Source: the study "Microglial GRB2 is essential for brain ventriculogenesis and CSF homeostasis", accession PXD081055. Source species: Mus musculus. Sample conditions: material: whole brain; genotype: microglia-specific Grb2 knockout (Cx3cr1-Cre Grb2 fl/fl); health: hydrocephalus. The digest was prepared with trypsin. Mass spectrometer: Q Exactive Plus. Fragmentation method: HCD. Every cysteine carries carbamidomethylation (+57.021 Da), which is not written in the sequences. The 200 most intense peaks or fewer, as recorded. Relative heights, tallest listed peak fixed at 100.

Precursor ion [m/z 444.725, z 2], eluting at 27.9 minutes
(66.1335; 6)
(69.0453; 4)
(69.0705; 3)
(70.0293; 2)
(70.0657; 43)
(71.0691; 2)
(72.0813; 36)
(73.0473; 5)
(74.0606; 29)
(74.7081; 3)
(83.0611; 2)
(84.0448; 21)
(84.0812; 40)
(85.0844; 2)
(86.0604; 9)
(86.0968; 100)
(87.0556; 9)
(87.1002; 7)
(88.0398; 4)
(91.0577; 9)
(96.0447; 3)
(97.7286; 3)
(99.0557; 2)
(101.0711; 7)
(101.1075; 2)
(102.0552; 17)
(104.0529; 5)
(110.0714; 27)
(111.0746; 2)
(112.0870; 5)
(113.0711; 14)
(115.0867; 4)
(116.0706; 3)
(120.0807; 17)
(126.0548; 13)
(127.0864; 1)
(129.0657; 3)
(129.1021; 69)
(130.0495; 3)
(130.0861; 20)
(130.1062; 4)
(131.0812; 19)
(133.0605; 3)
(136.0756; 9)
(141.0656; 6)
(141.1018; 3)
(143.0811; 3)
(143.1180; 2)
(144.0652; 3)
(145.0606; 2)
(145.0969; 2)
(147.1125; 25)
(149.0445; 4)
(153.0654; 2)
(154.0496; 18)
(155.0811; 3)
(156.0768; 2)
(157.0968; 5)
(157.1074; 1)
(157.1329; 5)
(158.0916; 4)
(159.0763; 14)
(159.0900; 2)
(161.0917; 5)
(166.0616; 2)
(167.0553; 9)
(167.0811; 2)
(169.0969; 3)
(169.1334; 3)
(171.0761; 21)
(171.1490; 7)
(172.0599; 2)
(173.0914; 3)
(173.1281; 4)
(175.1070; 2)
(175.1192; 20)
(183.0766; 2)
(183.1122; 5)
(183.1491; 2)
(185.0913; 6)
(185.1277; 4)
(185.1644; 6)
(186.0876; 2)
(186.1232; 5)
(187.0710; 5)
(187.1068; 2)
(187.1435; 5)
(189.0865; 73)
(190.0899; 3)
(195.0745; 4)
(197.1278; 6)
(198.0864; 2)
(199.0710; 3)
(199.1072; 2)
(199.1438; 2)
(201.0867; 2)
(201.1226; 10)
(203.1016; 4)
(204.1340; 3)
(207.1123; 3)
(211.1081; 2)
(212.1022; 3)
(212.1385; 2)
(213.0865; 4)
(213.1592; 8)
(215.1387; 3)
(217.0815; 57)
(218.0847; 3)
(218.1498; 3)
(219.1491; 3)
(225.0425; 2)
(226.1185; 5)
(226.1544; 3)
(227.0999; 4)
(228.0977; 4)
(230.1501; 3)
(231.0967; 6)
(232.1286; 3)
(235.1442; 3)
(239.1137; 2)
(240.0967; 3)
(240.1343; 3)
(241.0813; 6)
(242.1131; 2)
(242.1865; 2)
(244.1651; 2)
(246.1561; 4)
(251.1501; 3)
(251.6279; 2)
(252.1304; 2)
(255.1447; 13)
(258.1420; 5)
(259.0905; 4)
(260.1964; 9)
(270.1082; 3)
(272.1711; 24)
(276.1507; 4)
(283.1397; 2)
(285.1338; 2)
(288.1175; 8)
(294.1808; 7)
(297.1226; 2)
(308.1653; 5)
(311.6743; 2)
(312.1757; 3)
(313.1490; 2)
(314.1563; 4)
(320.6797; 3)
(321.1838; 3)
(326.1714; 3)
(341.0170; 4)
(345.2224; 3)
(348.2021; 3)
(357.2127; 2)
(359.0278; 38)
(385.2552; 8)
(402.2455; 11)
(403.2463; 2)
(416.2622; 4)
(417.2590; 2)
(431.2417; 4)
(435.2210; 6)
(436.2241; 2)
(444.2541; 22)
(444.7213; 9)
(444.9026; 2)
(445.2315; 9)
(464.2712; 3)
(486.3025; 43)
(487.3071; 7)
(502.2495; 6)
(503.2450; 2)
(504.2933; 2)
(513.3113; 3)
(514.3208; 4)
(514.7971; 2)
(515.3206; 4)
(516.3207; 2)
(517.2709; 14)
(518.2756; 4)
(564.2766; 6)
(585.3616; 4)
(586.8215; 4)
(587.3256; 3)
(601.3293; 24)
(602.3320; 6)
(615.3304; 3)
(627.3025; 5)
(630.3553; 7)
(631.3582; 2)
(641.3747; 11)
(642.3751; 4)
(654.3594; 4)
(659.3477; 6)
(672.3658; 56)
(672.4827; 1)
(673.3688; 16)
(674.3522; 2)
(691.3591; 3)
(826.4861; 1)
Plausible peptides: {"SEADTLPR": "99%"}
PTMs: none
Elemental formula: C36H61N11O15
Share of listed intensity explained: 39%
Bonds covered: 6 of 7
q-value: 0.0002
Protein's organism: Mus musculus
Peak identities: 86.10 (imm L/I); 189.09 (a2); 217.08 (b2); 672.37 (y6); 486.30 (y4); 70.07 (imm P); 74.06 (imm T); 601.33 (y5); 272.17 (y2); 84.04 (imm E-H2O); 175.12 (y1); 102.06 (imm E); 673.37 (y6 M+1); 255.14 (y2-NH3); 444.72 (precursor^2+); 385.26 (y3); 288.12 (b3); 487.31 (y4 M+1); 87.10 (imm L/I M+1); 602.33 (y5 M+1); 112.09 (imm R-NH3); 88.04 (imm D); 158.09 (y1-NH3); 654.36 (y6-H2O); 270.11 (b3-H2O); 199.07 (b2-H2O); 218.08 (b2 M+1); 190.09 (a2 M+1); 235.14 (y4-NH3^2+); 71.07 (imm P M+1); 157.11 (y1-H2O)